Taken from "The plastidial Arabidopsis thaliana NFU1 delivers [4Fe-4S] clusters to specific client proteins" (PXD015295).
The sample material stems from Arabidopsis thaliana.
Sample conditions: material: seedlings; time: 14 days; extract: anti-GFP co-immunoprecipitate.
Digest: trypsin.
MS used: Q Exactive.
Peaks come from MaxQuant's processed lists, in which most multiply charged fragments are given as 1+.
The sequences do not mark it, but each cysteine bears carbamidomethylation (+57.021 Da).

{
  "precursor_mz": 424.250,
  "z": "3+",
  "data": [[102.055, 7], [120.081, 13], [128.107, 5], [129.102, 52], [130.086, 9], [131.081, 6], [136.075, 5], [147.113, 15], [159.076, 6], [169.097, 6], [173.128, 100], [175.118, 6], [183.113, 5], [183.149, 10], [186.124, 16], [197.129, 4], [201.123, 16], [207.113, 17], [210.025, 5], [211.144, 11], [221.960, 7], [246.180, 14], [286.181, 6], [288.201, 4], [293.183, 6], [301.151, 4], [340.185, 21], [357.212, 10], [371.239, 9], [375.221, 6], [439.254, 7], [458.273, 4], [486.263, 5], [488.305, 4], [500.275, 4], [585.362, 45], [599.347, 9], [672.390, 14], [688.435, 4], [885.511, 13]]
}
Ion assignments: y(1) +K 147.11; y(2) +V 246.18; y(3) +E 375.22; y(4) +I 488.31; y(5) +P 585.36; y(5)^2 293.18; y(6) +S 672.39; y(8) +NV 885.51; b(2) +SI 201.12; b(5) +GKN 500.28; b(6) +V 599.35; y(1)-H2O 129.10; y(1)-NH3 130.09; y(3)-H2O 357.21; b(2)-H2O 183.11; a(2) 173.13; internal PI-CO 183.15; internal GK 186.12; internal PI 211.14; internal NVS 301.15; internal PIE 340.19; internal PIEV 439.25; immonium E 102.06
ID: SIGKNVSPIEVK (prob. 99%)
Modified residues: none
Monoisotopic mass: 1269.7293 Da
Intensity explained: 78%
Bonds covered: 9 of 11
Observed mass: 1269.728 Da